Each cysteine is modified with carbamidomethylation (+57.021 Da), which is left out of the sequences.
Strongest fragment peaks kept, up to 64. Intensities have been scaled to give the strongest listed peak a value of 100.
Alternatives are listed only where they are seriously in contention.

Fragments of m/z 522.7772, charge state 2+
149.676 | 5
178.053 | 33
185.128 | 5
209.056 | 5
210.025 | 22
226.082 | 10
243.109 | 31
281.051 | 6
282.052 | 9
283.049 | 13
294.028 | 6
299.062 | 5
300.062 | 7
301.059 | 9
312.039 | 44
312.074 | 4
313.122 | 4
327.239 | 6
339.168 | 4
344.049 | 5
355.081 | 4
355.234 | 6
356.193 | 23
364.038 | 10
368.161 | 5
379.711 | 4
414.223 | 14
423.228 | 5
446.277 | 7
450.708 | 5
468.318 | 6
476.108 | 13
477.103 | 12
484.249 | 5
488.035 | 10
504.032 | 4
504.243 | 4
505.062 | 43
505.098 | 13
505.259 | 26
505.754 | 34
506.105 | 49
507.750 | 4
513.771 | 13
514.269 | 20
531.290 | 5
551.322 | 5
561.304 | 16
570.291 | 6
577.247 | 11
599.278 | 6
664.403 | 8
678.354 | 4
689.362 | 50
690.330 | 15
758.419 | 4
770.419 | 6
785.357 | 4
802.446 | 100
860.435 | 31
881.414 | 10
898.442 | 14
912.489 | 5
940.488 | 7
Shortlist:
1. NQIQDWIK 99%
Modified residues: none
Molecular formula: C47H73N13O14
Monoisotopic mass: 1043.5400 Da
Precursor mass error: -0.1 ppm
Matched intensity: 36%
Backbone bonds with an ion: 6 of 7
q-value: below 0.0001
Observed mass: 1043.540 Da
Identified fragments:
226.082 → b_2-17
243.109 → b_2
339.168 → b_3-17
356.193 → b_3
446.277 → y_3
484.249 → b_4
513.771 → parent-18(2+)
514.269 → parent-17(2+)
561.304 → y_4
599.278 → b_5
689.362 → y_5
785.357 → b_6
802.446 → y_6
881.414 → b_7-17
898.442 → b_7
912.489 → y_7-18

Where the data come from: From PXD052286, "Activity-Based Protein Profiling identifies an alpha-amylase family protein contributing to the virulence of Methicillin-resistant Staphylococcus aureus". Origin (species): Staphylococcus aureus. Sample details: strain: USA300 JE2; material: cells; medium: tryptic soy agar with 100 mM MgCl2; time: 24 h growth; extract: streptavidin enrichment of probe-labelled proteins. For digestion, trypsin was used. The peptide ions were fragmented by CID; the mass spectrometer was LTQ Orbitrap.